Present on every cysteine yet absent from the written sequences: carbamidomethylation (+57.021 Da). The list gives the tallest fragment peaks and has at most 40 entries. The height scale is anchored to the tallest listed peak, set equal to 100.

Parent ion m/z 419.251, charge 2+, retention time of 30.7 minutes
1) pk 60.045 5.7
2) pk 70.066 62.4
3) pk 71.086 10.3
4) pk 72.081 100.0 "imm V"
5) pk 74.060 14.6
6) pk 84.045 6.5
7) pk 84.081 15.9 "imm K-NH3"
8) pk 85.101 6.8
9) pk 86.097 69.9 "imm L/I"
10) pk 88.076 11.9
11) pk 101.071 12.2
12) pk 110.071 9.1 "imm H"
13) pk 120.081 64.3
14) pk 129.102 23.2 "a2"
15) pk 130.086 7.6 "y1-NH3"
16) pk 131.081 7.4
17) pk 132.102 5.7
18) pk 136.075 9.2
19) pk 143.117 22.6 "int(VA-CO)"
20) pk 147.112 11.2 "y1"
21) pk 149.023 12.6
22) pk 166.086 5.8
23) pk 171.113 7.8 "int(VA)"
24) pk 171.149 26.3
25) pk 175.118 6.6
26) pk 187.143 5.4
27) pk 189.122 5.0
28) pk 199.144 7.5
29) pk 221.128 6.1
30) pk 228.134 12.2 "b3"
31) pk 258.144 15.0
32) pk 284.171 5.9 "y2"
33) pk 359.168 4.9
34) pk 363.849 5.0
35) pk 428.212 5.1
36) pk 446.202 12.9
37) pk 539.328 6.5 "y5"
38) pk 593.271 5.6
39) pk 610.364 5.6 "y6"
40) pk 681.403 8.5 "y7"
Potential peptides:
* GVAAALAHK	0.80
Precursor neutral mass: 836.487 Da

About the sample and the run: Experimental condition: material: lung. Enzyme used for proteolysis: trypsin. The fragmentation method was HCD.